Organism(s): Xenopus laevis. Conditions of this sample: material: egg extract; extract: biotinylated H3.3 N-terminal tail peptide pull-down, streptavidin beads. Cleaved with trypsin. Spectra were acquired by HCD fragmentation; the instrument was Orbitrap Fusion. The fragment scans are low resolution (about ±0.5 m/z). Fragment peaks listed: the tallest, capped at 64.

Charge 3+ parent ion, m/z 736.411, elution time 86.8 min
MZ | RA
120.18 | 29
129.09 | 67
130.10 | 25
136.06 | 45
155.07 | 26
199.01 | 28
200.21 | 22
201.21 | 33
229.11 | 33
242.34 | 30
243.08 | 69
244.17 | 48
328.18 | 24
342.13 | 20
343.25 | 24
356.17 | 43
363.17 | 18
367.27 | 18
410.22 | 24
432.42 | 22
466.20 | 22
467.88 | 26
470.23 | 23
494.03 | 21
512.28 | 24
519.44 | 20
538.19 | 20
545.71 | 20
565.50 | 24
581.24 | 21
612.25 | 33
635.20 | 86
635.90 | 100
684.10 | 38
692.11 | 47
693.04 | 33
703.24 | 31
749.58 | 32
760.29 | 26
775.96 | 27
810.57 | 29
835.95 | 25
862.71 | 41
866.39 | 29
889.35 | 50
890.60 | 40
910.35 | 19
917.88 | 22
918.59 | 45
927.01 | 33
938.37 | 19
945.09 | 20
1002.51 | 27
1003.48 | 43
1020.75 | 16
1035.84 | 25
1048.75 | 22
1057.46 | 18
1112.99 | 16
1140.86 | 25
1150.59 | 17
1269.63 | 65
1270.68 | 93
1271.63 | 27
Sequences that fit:
#1 GANIQLLDLPGIIEGASQGKGR | high, 99%
PTMs: none | Elemental formula: C95H163N29O31 | Intensity explained: 34% | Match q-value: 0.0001 | Protein's organism: Xenopus laevis | Observed mass: 2206.211 Da | Order not shown by the fragments: G1-A2, P10-I12, A16-R22
Labelled peaks: 129.09 b2+ | 243.08 b3+ | 328.18 a4+ | 342.13 y3-H2O+ | 356.17 b4+ | 466.20 b5-H2O+ | 635.20 y13++ | 692.11 y14++ | 703.24 y7+ | 749.58 y15++ | 760.29 y8+ | 862.71 y17++ | 889.35 y9+ | 927.01 y18++ | 938.37 b9+ | 1002.51 y10+ | 1269.63 y13+